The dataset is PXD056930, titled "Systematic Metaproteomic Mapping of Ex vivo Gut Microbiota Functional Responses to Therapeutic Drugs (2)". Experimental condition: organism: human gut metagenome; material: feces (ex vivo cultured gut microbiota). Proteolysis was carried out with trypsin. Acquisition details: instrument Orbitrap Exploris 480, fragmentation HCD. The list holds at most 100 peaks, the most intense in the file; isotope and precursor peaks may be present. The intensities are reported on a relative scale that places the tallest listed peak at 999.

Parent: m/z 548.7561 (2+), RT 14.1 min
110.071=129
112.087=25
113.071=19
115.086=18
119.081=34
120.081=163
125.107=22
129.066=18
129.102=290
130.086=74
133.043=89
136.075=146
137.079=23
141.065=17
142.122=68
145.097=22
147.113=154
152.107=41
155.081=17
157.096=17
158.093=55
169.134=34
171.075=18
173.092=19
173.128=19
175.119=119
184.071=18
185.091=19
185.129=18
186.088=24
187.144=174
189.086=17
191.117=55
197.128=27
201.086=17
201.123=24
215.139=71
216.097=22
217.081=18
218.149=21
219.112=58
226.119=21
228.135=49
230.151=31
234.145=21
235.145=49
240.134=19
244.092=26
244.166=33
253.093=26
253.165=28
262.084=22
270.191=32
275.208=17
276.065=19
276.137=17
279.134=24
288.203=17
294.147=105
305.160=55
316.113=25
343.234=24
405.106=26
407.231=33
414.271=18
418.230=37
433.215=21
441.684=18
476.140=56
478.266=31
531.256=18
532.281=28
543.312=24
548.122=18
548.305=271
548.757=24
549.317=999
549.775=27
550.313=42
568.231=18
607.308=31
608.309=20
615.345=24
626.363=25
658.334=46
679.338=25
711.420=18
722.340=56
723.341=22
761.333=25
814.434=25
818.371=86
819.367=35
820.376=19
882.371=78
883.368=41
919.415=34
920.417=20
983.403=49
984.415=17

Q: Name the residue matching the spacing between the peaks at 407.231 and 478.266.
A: The step is 71.035; alanine (A) has residue mass 71.037 and matches it.

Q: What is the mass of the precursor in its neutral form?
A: 1095.498 Da; that is (m/z − 1.00728) times 2.

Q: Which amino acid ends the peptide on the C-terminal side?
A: K (lysine).

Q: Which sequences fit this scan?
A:
1) LTC[+57.0215]DEAIM[+15.9949]K (high, 99%)

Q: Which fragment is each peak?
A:
m/z 129.102: y1-18
m/z 130.086: y1-17
m/z 133.043: Imm-C(cam)
m/z 147.113: y1
m/z 187.144: a2
m/z 197.128: b2-18
m/z 215.139: b2
m/z 230.151: y2-64
m/z 276.137: y2-18
m/z 294.147: y2
m/z 316.113: internal DEA
m/z 343.234: y3-64
m/z 405.106: internal C[+57.0215]DE
m/z 407.231: y3
m/z 414.271: y4-64
m/z 441.684: y7(2+)
m/z 476.140: internal C[+57.0215]DEA
m/z 478.266: y4
m/z 543.312: y5-64
m/z 548.757: prec(2+)
m/z 607.308: y5
m/z 608.309: y5+i
m/z 658.334: y6-64
m/z 722.340: y6
m/z 723.341: y6+i
m/z 818.371: y7-64
m/z 882.371: y7
m/z 883.368: y7+i
m/z 919.415: y8-64
m/z 920.417: y8-64+i
m/z 983.403: y8
m/z 984.415: y8+i

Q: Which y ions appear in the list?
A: y1, y2, y3, y4, y5, y6, y7 and y8.